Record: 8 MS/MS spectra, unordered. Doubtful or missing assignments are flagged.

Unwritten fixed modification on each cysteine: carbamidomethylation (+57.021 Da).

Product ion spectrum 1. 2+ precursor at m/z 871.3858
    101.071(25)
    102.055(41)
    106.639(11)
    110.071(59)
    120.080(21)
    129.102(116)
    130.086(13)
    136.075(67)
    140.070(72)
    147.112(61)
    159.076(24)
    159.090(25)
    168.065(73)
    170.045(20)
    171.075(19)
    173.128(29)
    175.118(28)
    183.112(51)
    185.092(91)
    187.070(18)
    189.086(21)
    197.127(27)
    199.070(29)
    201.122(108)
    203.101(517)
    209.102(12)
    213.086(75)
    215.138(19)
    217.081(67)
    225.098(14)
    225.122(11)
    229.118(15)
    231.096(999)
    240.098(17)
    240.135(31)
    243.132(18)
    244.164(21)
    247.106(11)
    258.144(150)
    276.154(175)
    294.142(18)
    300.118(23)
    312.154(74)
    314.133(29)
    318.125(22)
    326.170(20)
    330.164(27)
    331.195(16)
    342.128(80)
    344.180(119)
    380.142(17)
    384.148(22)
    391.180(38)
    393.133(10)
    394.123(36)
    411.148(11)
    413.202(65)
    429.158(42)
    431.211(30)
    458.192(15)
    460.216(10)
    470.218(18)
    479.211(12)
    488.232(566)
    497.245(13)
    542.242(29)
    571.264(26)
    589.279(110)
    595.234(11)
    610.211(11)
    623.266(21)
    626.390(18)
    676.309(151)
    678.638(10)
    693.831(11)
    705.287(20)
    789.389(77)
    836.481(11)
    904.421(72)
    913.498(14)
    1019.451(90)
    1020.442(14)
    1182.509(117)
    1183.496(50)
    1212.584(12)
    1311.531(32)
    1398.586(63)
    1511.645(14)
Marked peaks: 147.112 y(1) +K, 276.154 y(2) +E, 391.180 y(3) +D, 488.232 y(4) +P, 589.279 y(5) +T, 676.309 y(6) +S, 789.389 y(7) +L, 904.421 y(8) +D, 1019.451 y(9) +D, 1182.509 y(10) +Y, 1398.586 y(12) +SE, 231.096 b(2) +TE, 344.180 b(3) +L, 431.211 b(4) +S, 129.102 y(1)-H2O, 130.086 y(1)-NH3, 258.144 y(2)-H2O, 470.218 y(4)-H2O, 571.264 y(5)-H2O, 213.086 b(2)-H2O, 326.170 b(3)-H2O, 413.202 b(4)-H2O, 542.242 b(5)-H2O, 203.101 a(2), 171.075 ST-H2O internal, 173.128 LS-CO internal, 183.112 LS-H2O internal, 189.086 ST internal, 199.070 SE-H2O internal, 201.122 LS internal, 215.138 EL-CO internal, 217.081 SE internal, 225.122 EL-H2O internal, 229.118 DL internal, 243.132 EL internal, 312.154 ELS-H2O internal, 314.133 TPD internal, 330.164 ELS internal, 342.128 PDE internal, 380.142 SEY internal, 394.123 YDD internal, 102.055 imm E, 136.075 imm Y
Ranking:
#1 TELSEYDDLSTPDEK (99%)

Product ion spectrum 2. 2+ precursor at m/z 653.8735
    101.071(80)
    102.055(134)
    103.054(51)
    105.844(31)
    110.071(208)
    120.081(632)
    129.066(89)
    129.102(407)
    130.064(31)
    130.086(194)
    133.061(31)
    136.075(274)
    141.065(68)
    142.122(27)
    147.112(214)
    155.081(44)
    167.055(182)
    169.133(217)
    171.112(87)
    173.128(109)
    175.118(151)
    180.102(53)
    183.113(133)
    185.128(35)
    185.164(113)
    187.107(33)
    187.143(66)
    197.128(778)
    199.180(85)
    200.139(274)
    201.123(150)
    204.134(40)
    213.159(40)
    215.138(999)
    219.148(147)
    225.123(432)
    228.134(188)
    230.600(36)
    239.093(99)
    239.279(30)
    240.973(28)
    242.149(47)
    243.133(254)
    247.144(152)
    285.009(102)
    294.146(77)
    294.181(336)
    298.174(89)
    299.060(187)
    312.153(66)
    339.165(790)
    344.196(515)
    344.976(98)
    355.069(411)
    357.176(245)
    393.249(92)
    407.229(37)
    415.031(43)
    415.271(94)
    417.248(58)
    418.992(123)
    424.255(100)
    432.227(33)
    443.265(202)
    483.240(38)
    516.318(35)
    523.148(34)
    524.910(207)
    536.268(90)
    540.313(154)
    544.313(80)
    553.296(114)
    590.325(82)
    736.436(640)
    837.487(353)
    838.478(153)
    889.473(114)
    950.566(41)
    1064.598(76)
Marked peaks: 147.112 y(1) +K, 294.181 y(2) +F, 393.249 y(3) +V, 540.313 y(4) +F, 736.436 y(6) +PV, 837.487 y(7) +T, 950.566 y(8) +I, 1064.598 y(9) +N, 243.133 b(2) +EL, 357.176 b(3) +N, 129.102 y(1)-H2O, 130.086 y(1)-NH3, 225.123 b(2)-H2O, 339.165 b(3)-H2O, 553.296 b(5)-H2O, 102.055 a(1), 215.138 a(2), 169.133 PV-CO internal, 197.128 PV internal, 200.139 LN-CO internal, 219.148 VF-CO internal, 228.134 LN internal, 247.144 VF internal, 298.174 TPV internal, 344.196 PVF internal, 443.265 PVFV internal, 120.081 imm F
Ranking:
#1 ELNITPVFVFK (99%)

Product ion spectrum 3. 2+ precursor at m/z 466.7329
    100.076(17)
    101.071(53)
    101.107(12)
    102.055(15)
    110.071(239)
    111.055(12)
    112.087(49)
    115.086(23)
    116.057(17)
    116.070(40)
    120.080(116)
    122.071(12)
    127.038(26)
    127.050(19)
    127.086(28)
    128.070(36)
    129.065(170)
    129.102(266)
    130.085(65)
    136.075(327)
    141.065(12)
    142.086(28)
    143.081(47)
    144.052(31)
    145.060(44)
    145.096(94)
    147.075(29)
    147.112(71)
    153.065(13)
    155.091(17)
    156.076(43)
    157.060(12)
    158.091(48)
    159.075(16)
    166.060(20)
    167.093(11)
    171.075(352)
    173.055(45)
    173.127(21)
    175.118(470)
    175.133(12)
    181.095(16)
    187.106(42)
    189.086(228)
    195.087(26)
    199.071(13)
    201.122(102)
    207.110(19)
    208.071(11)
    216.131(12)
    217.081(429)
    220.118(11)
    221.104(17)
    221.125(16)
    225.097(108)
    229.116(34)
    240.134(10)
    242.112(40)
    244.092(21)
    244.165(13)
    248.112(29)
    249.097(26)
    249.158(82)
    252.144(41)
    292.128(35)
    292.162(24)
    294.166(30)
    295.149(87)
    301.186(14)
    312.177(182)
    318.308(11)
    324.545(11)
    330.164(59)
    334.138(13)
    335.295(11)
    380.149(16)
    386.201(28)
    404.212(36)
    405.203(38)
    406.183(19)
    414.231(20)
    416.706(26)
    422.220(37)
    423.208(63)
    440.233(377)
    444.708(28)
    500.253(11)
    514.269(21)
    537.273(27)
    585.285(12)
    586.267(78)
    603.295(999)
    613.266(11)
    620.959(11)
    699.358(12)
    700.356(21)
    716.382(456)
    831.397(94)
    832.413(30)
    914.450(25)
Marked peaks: 175.118 y(1) +R, 312.177 y(2) +H, 440.233 y(3) +Q, 603.295 y(4) +Y, 716.382 y(5) +I, 831.397 y(6) +D, 217.081 b(2) +TD, 330.164 b(3) +I, 158.091 y(1)-NH3, 294.166 y(2)-H2O, 295.149 y(2)-NH3, 423.208 y(3)-NH3, 585.285 y(4)-H2O, 586.267 y(4)-NH3, 699.358 y(5)-NH3, 199.071 b(2)-H2O, 189.086 a(2), 201.122 DI-CO internal, 229.116 DI internal, 292.128 YQ internal, 101.071 imm Q, 110.071 imm H, 112.087 imm R-NH3, 136.075 imm Y
Ranking:
#1 TDIYQHR (99%)

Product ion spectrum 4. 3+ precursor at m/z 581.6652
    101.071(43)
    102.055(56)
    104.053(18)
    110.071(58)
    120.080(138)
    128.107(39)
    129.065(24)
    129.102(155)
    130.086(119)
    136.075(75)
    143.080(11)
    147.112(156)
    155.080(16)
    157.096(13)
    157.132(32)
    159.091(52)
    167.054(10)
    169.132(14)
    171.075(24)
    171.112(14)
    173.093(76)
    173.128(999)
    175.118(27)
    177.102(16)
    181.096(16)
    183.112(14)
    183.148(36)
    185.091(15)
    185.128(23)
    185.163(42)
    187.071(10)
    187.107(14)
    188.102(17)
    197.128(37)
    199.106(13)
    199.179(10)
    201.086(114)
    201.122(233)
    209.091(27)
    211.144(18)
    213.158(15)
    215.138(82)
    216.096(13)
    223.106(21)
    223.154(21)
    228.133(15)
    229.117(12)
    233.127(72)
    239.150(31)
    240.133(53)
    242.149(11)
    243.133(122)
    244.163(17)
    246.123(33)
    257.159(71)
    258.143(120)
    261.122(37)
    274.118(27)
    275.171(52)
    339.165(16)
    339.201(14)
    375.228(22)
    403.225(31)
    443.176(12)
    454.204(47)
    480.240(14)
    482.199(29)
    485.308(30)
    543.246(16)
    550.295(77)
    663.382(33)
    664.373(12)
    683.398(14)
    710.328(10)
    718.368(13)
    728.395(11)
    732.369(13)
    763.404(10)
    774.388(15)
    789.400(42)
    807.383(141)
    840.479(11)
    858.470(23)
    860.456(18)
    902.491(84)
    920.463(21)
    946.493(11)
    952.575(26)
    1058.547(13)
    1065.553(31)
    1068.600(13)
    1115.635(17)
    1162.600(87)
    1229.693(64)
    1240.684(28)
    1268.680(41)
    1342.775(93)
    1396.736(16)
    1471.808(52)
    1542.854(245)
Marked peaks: 175.118 y(1) +R, 257.159 y(4)++ +PIQ, 1229.693 y(10), 1342.775 y(11) +L, 1471.808 y(12) +E, 1542.854 y(13) +A, 201.122 b(2) +SL, 663.382 y(11)-NH3++, 183.112 b(2)-H2O, 173.128 a(2), 244.163 a(3), 339.201 PIQ internal, 101.071 imm Q, 102.055 imm E, 136.075 imm Y
Ranking:
#1 SLAELNYLKPTPIQR (98%)

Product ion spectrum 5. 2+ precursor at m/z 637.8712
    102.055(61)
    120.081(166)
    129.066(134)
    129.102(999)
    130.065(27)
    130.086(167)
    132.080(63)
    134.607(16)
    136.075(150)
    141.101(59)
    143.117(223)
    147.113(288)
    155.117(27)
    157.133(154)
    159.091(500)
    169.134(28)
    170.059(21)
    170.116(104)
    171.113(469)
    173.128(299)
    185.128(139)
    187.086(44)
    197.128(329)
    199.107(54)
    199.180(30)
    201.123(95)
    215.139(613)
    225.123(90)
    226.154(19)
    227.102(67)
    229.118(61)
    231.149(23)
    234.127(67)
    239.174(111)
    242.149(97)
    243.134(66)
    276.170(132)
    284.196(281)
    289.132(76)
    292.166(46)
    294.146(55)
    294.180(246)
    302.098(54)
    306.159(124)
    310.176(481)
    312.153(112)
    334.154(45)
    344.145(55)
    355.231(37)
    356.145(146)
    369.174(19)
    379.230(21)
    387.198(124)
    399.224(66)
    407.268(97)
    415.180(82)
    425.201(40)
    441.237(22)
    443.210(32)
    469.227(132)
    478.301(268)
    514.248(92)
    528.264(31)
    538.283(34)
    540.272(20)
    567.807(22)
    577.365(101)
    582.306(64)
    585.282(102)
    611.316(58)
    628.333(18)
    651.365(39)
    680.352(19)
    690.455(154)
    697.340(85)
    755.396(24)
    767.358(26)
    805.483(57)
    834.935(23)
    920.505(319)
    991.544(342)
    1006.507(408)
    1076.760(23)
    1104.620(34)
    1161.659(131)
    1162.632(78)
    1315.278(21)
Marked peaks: 147.113 y(1) +K, 294.180 y(2) +F, 407.268 y(3) +L, 478.301 y(4) +A, 577.365 y(5) +V, 690.455 y(6) +L, 805.483 y(7) +D, 920.505 y(8) +D, 991.544 y(9) +A, 1104.620 y(10) +L, 1161.659 y(11) +G, 171.113 b(2) +IG, 284.196 b(3) +L, 355.231 b(4) +A, 585.282 b(6) +DD, 129.102 y(1)-H2O, 130.086 y(1)-NH3, 276.170 y(2)-H2O, 680.352 b(7)-H2O, 143.117 a(2), 242.149 GLA internal, 302.098 ADD internal, 344.145 DDL internal, 399.224 DLVA internal, 415.180 LADD internal, 443.210 DDLV internal, 120.081 imm F
Ranking:
#1 IGLADDLVALFK (99%)

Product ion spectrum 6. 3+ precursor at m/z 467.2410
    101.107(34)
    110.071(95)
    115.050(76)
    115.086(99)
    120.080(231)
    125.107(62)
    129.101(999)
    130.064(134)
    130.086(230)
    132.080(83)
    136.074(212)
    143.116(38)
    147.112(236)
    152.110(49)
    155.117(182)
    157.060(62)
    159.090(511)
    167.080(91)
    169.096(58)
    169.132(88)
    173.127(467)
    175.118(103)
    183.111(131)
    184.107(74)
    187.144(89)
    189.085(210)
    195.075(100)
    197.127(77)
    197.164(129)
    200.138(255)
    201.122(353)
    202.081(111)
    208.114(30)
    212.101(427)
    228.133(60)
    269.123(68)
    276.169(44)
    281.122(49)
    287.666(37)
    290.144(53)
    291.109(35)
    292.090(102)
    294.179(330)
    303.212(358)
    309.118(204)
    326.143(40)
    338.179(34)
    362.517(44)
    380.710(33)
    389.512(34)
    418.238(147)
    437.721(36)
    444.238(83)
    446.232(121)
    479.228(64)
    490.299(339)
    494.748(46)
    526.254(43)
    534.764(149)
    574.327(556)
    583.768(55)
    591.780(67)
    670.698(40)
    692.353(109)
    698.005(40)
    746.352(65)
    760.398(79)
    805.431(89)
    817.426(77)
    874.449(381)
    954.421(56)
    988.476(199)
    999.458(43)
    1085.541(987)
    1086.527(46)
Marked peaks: 147.112 y(1) +K, 303.212 y(2) +R, 152.110 y(2)++, 418.238 y(3) +D, 574.327 y(5) +GV, 287.666 y(5)++, 760.398 y(6) +W, 380.710 y(6)++, 817.426 y(7) +G, 874.449 y(8) +G, 494.748 y(9)++ +N, 1085.541 y(10) +P, 362.517 y(10)+++, 201.122 b(2) +LS, 526.254 b(5) +NPN, 129.101 y(1)-H2O, 130.086 y(1)-NH3, 534.764 y(10)-NH3++, 591.780 y(11)-NH3++, 183.111 b(2)-H2O, 173.127 a(2), 115.050 GG internal, 184.107 NP-CO internal, 202.081 SN internal, 212.101 NP internal, 269.123 PNG internal, 326.143 NPN internal, 101.107 imm K, 159.090 imm W
Ranking:
#1 LSNPNGGWGVDRK (99%)

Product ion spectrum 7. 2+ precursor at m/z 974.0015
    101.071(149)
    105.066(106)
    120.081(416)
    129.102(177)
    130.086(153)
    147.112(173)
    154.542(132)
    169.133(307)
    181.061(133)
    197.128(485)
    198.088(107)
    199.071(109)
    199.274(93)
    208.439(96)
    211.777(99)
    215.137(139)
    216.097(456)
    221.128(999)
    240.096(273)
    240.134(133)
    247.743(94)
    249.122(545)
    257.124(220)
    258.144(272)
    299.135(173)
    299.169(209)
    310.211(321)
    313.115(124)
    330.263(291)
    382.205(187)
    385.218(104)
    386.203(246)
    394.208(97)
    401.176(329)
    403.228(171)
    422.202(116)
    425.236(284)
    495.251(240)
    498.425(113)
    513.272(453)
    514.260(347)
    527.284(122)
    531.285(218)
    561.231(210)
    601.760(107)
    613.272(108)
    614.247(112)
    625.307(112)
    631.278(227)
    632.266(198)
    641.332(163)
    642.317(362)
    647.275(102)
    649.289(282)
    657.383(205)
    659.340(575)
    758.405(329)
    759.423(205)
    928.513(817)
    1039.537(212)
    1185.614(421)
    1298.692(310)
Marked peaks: 147.112 y(1) +K, 403.228 y(3) +QQ, 531.285 y(4) +Q, 659.340 y(5) +Q, 758.405 y(6) +V, 928.513 y(8) +GL, 1185.614 y(10) +EQ, 1298.692 y(11) +I, 249.122 b(2) +TF, 649.289 b(6), 129.102 y(1)-H2O, 130.086 y(1)-NH3, 258.144 y(2)-NH3, 385.218 y(3)-H2O, 386.203 y(3)-NH3, 513.272 y(4)-H2O, 514.260 y(4)-NH3, 642.317 y(5)-NH3, 1039.537 y(9)-NH3, 641.332 y(11)-NH3++, 561.231 b(5)-NH3, 631.278 b(6)-H2O, 632.266 b(6)-NH3, 221.128 a(2), 198.088 SQ-H2O internal, 216.097 SQ internal, 257.124 QQ internal, 299.169 NAI internal, 401.176 SQNA internal, 101.071 imm Q, 120.081 imm F
Ranking:
#1 TFSQNAIEQGLVQQQQK (99%)

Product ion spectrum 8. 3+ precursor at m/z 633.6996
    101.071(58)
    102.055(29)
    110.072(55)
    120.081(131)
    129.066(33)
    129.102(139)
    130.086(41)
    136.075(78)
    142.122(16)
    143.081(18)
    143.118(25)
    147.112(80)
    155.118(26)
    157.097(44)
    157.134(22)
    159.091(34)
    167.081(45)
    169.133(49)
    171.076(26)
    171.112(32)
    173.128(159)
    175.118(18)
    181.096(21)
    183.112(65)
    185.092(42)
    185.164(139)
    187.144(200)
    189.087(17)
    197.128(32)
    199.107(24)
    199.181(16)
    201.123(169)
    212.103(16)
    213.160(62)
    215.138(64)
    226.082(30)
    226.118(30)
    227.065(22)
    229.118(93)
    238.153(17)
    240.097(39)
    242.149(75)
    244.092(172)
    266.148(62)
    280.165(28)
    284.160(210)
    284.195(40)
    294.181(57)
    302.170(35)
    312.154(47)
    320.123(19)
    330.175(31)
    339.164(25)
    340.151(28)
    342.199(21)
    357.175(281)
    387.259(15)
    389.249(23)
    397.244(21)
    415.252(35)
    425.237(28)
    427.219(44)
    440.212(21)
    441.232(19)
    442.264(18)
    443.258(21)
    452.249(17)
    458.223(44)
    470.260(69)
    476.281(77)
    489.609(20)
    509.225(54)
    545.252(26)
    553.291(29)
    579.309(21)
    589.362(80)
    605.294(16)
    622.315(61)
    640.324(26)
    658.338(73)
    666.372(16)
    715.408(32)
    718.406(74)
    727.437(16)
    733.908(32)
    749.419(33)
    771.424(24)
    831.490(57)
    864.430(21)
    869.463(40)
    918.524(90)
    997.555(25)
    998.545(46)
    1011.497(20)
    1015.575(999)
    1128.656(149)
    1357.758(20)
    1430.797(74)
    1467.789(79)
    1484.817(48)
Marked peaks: 147.112 y(1) +K, 389.249 y(4) +GKG, 1015.575 y(9), 1128.656 y(10) +L, 302.170 b(3) +TTV, 771.424 b(8), 129.102 y(1)-H2O, 130.086 y(1)-NH3, 998.545 y(9)-NH3, 185.092 b(2)-H2O, 284.160 b(3)-H2O, 242.149 AGI internal, 284.195 GII internal, 342.199 IID internal, 110.072 imm H, 136.075 imm Y
Ranking:
#1 TTVAGIIDLLRHGYGKGK (80%)
#2 TTVAGIDILLRHGYGKGK (5%)

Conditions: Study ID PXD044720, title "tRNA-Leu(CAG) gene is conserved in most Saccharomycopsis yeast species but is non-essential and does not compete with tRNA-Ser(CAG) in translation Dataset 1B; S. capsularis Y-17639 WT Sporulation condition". Sample source (organism): Saccharomycopsis capsularis. The study asks whether the conserved tRNA-Leu(CAG) gene in Saccharomycopsis yeasts contributes to translation of CUG codons as leucine, particularly in sporulation genes. This dataset holds proteomic peak lists from wild-type S. capsularis grown under sporulation conditions, used to detect the amino acid at CUG codon sites. Proteins were proteolysed with trypsin. Recorded on Q Exactive. These are deconvoluted peaks, so an ion of higher charge, the precursor included, can appear at its 1+ m/z.